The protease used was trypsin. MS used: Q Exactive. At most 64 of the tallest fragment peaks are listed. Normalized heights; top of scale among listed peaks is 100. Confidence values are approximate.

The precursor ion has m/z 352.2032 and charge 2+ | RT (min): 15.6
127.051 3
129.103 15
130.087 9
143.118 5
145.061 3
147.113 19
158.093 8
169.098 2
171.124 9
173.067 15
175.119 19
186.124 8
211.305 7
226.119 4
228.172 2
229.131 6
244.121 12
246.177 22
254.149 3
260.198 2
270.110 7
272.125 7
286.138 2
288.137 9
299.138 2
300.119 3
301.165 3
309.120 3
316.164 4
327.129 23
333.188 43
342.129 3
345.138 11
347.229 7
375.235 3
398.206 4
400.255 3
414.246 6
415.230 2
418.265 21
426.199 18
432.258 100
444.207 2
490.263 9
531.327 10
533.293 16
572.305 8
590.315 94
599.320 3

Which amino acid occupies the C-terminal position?
Residue: lysine (K).

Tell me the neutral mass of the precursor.
With 1.00728 as the proton mass, (m/z − 1.00728) × 2 = 702.392 Da.

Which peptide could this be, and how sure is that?
LGDATVK
Est. probability: 99%
Competing matches: none found

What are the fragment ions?
y(1)-H2O = 129.103, y(1)-NH3 = 130.087, a(2) = 143.118, y(1) = 147.113, y(2)-H2O = 228.172, y(2) = 246.177, b(3) = 286.138, int. GDAT = 345.138, y(3) = 347.229, y(4)-H2O = 400.255, y(4) = 418.265, y(5) = 533.293, y(6)-H2O = 572.305, y(6) = 590.315

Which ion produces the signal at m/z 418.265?
m/z 418.265 is identified as y(4), representing the last 4 residues (ATVK), charge 1+.